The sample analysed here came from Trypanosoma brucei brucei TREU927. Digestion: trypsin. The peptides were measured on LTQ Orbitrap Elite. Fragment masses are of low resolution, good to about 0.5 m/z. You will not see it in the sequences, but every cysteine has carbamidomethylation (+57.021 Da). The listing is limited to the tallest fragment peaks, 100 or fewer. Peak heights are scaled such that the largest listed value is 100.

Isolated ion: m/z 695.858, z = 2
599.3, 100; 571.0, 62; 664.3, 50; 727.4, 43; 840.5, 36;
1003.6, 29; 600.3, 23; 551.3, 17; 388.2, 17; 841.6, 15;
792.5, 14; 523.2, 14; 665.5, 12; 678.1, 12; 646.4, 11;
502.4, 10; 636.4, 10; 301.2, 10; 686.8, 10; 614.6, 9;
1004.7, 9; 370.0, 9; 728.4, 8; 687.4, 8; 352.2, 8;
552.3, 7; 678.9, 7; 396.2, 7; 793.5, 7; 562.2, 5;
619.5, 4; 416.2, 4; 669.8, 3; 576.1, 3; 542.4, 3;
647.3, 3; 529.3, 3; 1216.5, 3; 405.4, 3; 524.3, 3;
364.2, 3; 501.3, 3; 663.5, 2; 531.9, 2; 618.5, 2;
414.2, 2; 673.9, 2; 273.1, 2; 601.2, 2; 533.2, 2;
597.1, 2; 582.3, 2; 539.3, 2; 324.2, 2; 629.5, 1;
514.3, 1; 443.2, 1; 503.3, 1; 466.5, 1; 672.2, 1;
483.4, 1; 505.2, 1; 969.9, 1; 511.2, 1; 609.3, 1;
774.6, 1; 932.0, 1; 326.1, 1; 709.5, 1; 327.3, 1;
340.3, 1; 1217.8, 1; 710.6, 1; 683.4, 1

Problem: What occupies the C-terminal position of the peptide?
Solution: It is arginine (R).

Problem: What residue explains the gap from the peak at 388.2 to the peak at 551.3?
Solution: The difference is 163.1, which corresponds to tyrosine (Y), residue mass 163.1.

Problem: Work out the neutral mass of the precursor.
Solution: Subtract 1.00728 from the m/z and multiply the result by 2: 1389.701 Da.

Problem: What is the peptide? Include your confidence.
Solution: YSHYLKPPTER
Conf.: 0.99

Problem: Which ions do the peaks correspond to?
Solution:
- 364.2: y6++
- 388.2: b3
- 405.4: y3
- 502.4: y4 or y8++
- 523.2: a4
- 551.3: b4
- 552.3: b4 isotope
- 571.0: y9++
- 599.3: y5
- 600.3: y5 isotope
- 614.6: y10++
- 636.4: a5
- 646.4: b5-H2O
- 647.3: b5-H2O isotope
- 664.3: b5
- 665.5: b5 isotope
- 686.8: prec-H2O++
- 727.4: y6
- 728.4: y6 isotope
- 792.5: b6
- 793.5: b6 isotope
- 840.5: y7
- 841.6: y7 isotope
- 1003.6: y8
- 1004.7: y8 isotope
- 1216.5: b10

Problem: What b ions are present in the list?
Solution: b3, b4, b5, b6 and b10.

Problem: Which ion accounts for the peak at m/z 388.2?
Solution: The peak at m/z 388.2 is the ion b3, which here means the first 3 residues (YSH), charge 1+.